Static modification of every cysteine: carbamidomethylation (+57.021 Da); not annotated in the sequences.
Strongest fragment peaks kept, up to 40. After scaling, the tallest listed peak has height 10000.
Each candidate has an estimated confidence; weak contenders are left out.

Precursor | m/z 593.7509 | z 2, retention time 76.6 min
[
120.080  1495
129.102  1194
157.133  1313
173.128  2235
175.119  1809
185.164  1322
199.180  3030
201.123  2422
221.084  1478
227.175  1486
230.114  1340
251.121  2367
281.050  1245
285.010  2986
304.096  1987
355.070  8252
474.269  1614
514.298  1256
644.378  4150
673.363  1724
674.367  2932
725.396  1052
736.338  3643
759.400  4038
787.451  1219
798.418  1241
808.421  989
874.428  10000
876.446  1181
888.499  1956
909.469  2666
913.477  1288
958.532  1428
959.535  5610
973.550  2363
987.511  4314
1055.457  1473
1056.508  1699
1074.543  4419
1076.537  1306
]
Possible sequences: {"MGDFPMMTEK": "medium, 70%"}
Identified fragments: 120.080 [F immonium]; 129.102 [y1-H2O]; 304.096 [b3]; 736.338 [y6]; 1055.457 [y9]

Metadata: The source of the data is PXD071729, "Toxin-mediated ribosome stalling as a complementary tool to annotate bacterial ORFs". Organism(s): Mycobacterium tuberculosis H37Rv. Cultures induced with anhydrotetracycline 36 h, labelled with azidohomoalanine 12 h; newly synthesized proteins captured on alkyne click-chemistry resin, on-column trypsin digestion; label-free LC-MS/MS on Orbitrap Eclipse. For digestion, trypsin was used. The data come from Orbitrap Eclipse.